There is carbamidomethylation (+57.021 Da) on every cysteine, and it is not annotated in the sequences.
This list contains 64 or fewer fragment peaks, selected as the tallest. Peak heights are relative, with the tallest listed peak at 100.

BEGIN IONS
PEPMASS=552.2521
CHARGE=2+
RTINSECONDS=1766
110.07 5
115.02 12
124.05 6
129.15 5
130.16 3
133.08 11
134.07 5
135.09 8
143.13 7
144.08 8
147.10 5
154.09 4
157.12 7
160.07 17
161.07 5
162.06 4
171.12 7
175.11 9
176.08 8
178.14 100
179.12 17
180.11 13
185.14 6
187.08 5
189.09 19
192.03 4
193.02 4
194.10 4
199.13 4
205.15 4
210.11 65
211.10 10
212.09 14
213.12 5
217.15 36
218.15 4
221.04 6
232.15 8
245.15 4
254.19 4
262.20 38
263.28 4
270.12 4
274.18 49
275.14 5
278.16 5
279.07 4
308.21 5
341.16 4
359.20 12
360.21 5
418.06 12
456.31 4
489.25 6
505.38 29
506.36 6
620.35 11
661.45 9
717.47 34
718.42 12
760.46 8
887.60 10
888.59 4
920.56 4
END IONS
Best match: SEGLPDGADSR [99%]
Mods: none; Chemical formula: C43H70N14O20; Monoisotopic mass: 1102.4891 Da; Explained intensity: 36%; Stretches of unproven order: S1-E2, G7-D9
Fragment assignments:
175.11 y1
262.20 y2
505.38 y5
620.35 y6
717.47 y7
887.60 y9
217.15 b2
274.18 b3
157.12 y1-H2O
199.13 b2-H2O
189.09 a2
456.31 a5
506.36 y5+i
718.42 y7+i
888.59 y9+i

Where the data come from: Proteins were proteolysed with trypsin. Fragmentation was done with HCD. Expect fragment mass errors of up to 0.5 m/z.